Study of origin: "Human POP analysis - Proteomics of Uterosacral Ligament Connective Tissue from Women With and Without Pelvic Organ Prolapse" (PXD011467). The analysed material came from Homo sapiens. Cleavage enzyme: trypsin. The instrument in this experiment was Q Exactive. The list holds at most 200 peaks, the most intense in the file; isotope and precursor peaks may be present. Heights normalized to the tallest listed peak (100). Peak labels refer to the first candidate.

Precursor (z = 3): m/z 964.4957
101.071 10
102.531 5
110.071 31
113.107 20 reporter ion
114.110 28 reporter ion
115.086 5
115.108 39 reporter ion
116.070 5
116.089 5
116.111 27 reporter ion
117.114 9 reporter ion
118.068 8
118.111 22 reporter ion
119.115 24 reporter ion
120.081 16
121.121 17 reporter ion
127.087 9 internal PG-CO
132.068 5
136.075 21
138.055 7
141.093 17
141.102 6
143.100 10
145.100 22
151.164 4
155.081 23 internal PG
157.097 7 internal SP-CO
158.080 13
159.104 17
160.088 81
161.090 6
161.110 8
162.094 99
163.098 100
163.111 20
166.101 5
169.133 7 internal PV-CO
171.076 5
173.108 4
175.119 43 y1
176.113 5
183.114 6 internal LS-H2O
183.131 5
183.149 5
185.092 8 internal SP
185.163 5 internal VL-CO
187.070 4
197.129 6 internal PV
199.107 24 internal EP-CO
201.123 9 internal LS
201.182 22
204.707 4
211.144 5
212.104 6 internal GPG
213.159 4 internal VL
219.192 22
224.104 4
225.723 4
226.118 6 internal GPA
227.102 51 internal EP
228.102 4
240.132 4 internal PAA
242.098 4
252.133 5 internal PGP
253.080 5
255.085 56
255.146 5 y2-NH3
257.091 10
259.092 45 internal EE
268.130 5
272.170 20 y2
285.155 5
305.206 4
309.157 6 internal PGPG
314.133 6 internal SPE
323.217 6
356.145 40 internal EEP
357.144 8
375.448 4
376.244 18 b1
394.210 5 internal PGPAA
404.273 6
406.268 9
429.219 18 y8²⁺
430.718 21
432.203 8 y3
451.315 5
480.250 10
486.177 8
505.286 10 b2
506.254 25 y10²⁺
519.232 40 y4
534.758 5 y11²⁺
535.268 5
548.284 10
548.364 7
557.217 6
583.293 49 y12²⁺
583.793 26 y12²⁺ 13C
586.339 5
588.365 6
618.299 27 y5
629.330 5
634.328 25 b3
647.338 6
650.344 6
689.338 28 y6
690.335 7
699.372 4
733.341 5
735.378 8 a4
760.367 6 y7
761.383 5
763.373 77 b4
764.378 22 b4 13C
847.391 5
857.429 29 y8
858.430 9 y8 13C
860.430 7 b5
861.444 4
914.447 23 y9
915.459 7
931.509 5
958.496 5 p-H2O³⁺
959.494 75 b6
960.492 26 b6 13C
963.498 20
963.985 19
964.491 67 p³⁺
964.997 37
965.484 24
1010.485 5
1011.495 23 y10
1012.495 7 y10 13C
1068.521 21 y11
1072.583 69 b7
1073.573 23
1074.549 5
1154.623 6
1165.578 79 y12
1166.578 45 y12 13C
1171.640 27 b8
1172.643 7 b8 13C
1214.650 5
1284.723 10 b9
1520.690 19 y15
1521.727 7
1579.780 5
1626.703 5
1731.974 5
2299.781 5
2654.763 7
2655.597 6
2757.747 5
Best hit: (itraq8)-AEEEPVLVLSPEEPGPGPAAVSC(cam)PR
Match confidence: 0.99
Competing matches: nothing close
Elemental formula: C119[13C]7H203N32[15N]O42S; Theoretical neutral mass: 2890.4689 Da; Cleavages seen: 22 of 24; Protein match: Podocan (PODN, Q7Z5L7); Protein positions: 46-70; Taxon: Homo sapiens; Residues the ladder does not order: P11-E13